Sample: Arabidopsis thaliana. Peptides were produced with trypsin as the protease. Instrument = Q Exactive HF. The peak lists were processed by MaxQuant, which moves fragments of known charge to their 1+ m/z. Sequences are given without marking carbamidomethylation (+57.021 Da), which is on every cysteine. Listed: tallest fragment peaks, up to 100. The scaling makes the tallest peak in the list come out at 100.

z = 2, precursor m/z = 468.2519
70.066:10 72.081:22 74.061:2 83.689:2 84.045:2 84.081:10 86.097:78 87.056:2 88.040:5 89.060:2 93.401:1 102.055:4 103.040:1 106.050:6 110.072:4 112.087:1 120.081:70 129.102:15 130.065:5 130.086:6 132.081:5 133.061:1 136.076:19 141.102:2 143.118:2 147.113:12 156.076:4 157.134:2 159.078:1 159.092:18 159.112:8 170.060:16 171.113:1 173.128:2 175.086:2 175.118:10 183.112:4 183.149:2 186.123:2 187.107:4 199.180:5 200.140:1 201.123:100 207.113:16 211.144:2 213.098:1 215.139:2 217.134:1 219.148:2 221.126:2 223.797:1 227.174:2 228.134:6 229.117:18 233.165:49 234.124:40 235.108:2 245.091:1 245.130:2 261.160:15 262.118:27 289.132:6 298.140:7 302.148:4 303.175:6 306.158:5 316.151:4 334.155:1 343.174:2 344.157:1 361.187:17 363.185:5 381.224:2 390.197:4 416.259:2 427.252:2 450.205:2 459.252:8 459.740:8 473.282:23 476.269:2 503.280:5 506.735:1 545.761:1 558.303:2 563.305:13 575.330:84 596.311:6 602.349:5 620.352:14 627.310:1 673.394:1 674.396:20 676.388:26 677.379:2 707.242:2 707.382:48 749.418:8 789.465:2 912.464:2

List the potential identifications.
DISFGIGAR (confident)

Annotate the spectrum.
a2 = 201.123 | immonium L/I = 86.097 | immonium F = 120.081 | y7 = 707.382 | y5 = 473.282 | b2 = 229.117 | y6 = 620.352 | y1 = 175.118 | precursor-NH3 2+ = 459.740 | b3-H2O = 298.140 | y3 = 303.175 | int. GIG = 228.134 | a1 = 88.040 | b3 = 316.151 | y4 = 416.259 | immonium R-NH3 = 112.087

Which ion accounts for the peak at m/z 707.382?
Peak at m/z 707.382, assigned y7: the last 7 residues (SFGIGAR), charge 1+.